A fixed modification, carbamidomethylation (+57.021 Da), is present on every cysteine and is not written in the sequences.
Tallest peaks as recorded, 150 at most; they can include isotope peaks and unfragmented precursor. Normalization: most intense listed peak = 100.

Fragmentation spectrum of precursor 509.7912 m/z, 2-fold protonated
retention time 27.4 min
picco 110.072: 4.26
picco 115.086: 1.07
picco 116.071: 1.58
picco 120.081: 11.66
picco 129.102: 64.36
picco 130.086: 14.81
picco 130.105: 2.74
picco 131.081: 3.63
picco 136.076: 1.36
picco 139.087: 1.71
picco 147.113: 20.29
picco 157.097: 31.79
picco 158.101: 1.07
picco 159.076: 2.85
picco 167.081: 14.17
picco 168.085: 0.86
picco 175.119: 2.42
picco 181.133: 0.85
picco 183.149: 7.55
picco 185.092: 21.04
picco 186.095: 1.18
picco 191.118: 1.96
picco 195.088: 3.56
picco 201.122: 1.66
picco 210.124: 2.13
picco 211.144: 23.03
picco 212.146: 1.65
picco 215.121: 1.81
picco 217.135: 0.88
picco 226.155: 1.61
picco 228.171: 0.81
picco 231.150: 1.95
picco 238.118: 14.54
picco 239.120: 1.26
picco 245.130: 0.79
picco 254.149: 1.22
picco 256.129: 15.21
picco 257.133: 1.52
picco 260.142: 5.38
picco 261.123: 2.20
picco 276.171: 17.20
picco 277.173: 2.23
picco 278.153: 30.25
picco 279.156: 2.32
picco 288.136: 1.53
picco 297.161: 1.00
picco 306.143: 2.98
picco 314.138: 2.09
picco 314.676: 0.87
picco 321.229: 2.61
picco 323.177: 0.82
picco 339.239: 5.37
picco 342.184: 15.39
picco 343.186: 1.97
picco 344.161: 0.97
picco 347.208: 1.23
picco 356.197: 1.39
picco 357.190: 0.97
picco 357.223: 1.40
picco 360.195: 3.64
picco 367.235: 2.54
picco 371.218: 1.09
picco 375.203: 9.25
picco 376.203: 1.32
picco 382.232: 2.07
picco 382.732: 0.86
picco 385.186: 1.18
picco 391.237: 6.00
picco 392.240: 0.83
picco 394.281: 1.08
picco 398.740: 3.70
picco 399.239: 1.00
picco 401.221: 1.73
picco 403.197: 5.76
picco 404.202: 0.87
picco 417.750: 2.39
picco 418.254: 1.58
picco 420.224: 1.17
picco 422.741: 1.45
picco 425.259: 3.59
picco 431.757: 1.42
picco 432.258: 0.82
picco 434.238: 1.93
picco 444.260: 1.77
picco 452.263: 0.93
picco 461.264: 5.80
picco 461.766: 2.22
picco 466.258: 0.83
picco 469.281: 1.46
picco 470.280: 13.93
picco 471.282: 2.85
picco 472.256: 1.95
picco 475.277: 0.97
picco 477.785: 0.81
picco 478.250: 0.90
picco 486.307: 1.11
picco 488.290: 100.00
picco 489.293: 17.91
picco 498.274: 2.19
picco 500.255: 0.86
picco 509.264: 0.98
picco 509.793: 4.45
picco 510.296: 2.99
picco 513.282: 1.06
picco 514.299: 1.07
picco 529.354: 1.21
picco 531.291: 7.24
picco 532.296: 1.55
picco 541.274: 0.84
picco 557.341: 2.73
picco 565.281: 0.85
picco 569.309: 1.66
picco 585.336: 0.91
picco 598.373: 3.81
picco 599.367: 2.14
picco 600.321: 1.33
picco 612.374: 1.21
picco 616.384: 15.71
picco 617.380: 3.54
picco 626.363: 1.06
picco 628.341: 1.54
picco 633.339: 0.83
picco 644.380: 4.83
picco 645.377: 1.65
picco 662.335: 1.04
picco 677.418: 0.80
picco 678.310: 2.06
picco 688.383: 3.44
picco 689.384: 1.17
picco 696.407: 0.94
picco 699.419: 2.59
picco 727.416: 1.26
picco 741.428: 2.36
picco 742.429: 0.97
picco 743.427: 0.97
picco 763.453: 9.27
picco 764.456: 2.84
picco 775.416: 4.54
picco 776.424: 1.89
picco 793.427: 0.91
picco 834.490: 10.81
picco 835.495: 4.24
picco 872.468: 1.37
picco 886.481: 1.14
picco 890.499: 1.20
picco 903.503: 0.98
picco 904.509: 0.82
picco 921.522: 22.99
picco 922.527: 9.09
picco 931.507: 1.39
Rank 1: PSAFKPLMK
Confidence: 99%
Chemical formula: C48H79N11O11S
Explained intensity: 83%
Cleavages seen: 8 of 8
Observed mass: 1017.568 Da
Ion assignments: 488.290 y4; 129.102 y1-H2O; 157.097 a2; 278.153 y2; 211.144 PL internal; 921.522 y8; 185.092 b2; 147.113 y1; 489.293 y4 iso1; 276.171 FK internal; 616.384 y5; 342.184 PLM internal; 256.129 b3; 130.086 y1-NH3; 238.118 b3-H2O; 167.081 b2-H2O; 470.280 y4-H2O; 120.081 imm F; 834.490 y7; 763.453 y6; 375.203 a4; 922.527 y8 iso1; 183.149 PL-CO internal; 531.291 b5; 391.237 y3; 461.264 y8^2; 403.197 b4; 260.142 y2-H2O; 339.239 KPL internal; 509.793 p^2; 835.495 y7 iso1; 131.081 SA-CO internal; 510.296 p^2 iso1; 306.143 SAF internal; 159.076 SA internal; 471.282 y4-H2O iso1; 764.456 y6 iso1; 130.105 y1-H2O iso1; 417.750 y7^2; 741.428 b7; 279.156 y2 iso1; 277.173 FK internal iso1; 461.766 y8^2 iso1; 382.232 y6^2; 343.186 PLM internal iso1; 434.238 SAFK internal; 444.260 AFKP internal; 212.146 PL internal iso1; 226.155 KP internal; 418.254 y7^2 iso1; 532.296 b5 iso1; 628.341 b6; 288.136 SAF-H2O internal; 257.133 b3 iso1; 872.468 b8; 376.203 a4 iso1; 239.120 b3-H2O iso1; 347.208 AFK internal; 186.095 b2 iso1; 385.186 b4-H2O; 486.307 FKPL internal; 371.218 b7^2; 158.101 a2 iso1; 513.282 b5-H2O; 903.503 y8-H2O; 742.429 b7 iso1; 452.263 y8-H2O^2; 217.135 LM-CO internal; 314.676 b6^2; 404.202 b4 iso1; 168.085 b2-H2O iso1; 382.732 y6^2 iso1; 392.240 y3 iso1; 904.509 y8-H2O iso1; 245.130 LM internal

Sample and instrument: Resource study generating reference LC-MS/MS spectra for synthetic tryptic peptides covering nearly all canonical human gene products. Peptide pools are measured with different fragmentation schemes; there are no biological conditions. Experimental condition: run type: standard. The method of fragmentation was HCD. Sample: chemically synthesised peptides.